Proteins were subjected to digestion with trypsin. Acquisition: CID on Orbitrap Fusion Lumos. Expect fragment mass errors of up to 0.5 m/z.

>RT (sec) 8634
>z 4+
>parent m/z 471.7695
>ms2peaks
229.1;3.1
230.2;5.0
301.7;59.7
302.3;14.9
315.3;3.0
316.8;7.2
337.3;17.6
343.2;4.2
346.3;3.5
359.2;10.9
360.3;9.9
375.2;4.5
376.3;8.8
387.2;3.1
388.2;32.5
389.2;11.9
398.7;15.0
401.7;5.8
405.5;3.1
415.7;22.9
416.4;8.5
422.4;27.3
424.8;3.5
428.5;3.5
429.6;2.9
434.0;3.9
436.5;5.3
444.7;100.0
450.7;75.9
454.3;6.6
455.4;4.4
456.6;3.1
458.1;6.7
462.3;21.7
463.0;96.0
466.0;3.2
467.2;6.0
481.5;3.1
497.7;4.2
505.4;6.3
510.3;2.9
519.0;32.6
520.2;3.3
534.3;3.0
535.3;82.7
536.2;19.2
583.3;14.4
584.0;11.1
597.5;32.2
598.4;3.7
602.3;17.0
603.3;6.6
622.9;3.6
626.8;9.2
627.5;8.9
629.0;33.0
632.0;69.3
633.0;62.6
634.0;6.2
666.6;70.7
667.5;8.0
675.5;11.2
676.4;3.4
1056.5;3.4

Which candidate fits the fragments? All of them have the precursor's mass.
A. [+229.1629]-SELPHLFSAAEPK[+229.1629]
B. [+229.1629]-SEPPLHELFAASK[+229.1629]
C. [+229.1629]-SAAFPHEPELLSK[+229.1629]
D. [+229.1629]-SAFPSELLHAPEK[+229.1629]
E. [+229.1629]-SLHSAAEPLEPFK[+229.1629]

D

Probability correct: 99%
Interpreted peaks: [(301.7, "y3^2"), (337.3, "y4^2"), (359.2, "y1-17"), (376.3, "y1"), (388.2, "b2"), (389.2, "b2 M+1"), (415.7, "b6-18^2"), (424.8, "b6^2"), (450.7, "y10^3"), (462.3, "y6^2"), (505.4, "y2"), (519.0, "y7^2"), (535.3, "b3"), (536.2, "b3 M+1"), (583.3, "y8^2"), (597.5, "b9-18^2"), (602.3, "y3"), (603.3, "y3 M+1"), (626.8, "y9^2"), (675.5, "y10^2"), (1056.5, "b8-18")]